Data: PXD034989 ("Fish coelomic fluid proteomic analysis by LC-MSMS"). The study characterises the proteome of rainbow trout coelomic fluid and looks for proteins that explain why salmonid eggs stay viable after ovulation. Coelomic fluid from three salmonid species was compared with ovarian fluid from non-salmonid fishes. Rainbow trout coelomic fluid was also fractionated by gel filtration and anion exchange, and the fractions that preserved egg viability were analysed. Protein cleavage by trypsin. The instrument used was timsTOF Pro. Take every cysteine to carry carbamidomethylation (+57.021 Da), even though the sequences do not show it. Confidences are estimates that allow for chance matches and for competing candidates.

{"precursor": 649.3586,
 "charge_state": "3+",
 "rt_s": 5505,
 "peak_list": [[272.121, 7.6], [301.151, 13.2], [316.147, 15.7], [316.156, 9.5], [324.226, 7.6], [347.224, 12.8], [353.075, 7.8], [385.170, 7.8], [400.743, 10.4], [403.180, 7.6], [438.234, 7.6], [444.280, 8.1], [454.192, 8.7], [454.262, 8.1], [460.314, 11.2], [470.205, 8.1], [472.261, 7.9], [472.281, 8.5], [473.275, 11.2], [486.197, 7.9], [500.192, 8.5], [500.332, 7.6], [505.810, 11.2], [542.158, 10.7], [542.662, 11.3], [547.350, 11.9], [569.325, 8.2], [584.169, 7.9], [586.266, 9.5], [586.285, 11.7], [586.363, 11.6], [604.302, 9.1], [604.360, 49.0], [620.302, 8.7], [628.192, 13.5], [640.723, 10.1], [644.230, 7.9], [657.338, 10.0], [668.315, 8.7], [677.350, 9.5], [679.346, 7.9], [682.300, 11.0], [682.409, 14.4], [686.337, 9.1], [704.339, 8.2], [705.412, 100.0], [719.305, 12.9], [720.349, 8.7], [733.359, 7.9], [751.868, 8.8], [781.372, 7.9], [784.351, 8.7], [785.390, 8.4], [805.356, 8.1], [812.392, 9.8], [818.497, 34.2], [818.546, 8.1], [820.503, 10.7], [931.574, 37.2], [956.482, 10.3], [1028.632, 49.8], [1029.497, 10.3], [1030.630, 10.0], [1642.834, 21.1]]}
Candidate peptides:
- DVTSTVDSLPLITGSIISK - 99%
Modified residues: none; Theoretical neutral mass: 1945.0619 Da; Backbone bonds with an ion: 11 of 18; Measured neutral mass: 1945.054 Da; Residues whose order the peaks leave open: D1-T3, T5-S8, I17-K19
Interpreted peaks: 347.224 [y3 +ISK]; 460.314 [y4 +I]; 547.350 [y5 +S]; 604.360 [y6 +G]; 705.412 [y7 +T]; 818.497 [y8 +I]; 931.574 [y9 +L]; 1028.632 [y10 +P]; 316.147 [b3 +DVT]; 403.180 [b4 +S]; 805.356 [b8]; 586.363 [y6-18]; 400.743 [y8-18^2]; 505.810 [y10-18^2]; 385.170 [b4-18]; 324.226 [internal LPL]; 569.325 [internal PLITGS]